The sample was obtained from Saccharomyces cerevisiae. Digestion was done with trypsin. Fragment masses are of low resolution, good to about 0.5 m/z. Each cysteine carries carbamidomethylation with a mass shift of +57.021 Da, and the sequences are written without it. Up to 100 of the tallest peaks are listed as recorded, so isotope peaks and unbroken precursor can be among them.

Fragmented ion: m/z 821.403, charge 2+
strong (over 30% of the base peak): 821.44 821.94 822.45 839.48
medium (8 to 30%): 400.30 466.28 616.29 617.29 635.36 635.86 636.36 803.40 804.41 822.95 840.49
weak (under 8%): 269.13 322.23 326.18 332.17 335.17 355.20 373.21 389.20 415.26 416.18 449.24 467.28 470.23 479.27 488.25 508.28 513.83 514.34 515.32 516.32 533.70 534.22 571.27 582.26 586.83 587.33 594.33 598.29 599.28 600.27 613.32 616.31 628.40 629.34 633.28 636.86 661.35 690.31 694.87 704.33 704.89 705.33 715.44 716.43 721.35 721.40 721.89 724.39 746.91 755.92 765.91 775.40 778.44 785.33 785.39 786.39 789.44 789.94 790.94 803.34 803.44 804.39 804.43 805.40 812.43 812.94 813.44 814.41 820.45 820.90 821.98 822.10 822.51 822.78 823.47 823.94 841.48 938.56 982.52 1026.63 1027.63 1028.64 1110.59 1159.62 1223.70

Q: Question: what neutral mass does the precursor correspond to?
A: 1640.791 Da, i.e. (m/z − 1.00728) × 2.

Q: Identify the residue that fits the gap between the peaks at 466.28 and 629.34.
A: Gap of 163.06 observed, consistent with residue mass 163.06 for tyrosine (Y).

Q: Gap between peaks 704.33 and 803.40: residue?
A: Observed difference: 99.07. Matching residue: valine (V). Residue mass: 99.07.

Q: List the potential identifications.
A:
* LGSDPM[Oxidation]SVPLYGSFR (confident)

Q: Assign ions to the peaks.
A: y2 at 322.23, y4 at 466.28, y5 at 629.34, y7 at 839.48, y8 at 938.56, y11²⁺ at 635.36, b4 at 373.21, b5 at 470.23, b7 at 704.33, b8 at 803.40, y4-NH3 at 449.24, y6-H2O at 724.39, b4-H2O at 355.20, b6-H2O at 599.28, b8-H2O at 785.39, y4 M+1 at 467.28, y7 M+1 at 840.49

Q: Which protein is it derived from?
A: Monoglyceride lipase (YJU3, P28321), residues 199 to 213.

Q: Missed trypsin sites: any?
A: None were missed.

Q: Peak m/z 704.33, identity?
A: At m/z 704.33 the ion is b7, which denotes the first 7 residues (LGSDPMS), charge 1+.

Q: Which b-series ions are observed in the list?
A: b4, b5, b7 and b8.